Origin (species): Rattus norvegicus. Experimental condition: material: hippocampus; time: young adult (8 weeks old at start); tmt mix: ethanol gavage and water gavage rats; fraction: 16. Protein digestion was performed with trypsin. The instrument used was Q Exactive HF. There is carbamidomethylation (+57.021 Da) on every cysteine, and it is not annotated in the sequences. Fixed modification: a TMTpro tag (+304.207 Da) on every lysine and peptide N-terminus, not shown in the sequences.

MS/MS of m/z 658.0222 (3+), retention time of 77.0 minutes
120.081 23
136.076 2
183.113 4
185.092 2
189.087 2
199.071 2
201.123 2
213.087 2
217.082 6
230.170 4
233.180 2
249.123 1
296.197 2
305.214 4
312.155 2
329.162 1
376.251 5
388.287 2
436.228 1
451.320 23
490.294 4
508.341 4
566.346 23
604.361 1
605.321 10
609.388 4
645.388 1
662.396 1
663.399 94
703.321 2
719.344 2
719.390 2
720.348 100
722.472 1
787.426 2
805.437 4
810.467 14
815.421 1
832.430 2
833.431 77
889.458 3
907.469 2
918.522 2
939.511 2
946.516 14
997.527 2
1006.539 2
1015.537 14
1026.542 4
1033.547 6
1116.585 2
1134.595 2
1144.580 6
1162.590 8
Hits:
- ANDDLLSEFPDK (0.99)
Modified residues: only the fixed ones
Elemental formula: C75[13C]14H140N16[15N]4O29
Monoisotopic mass: 1971.0446 Da
Share of listed intensity explained: 91%
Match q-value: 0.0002
Protein's organism: Rattus norvegicus
Measured neutral mass: 1971.045 Da
Order not shown by the fragments: none
Peak identities:
b4	720.348
y3	663.399
b5	833.431
imm(F)	120.081
y2	566.346
y1	451.320
b6	946.516
b7-H2O	1015.537
y4	810.467
b3	605.321
b8	1162.590
b7	1033.547
int(SE)	217.082
b8-H2O	1144.580
b1	376.251
a5	805.437
intact tag	305.214
int(LS-H2O)	183.113
b2	490.294
y6	1026.542
a6	918.522
int(SE-H2O)	199.071
a8	1134.595
int(LS)	201.123
b4-NH3	703.321
int(PD-CO)	185.092
int(PD)	213.087
y5	939.511
int(SE-CO)	189.087
y3-H2O	645.388
b5-H2O	815.421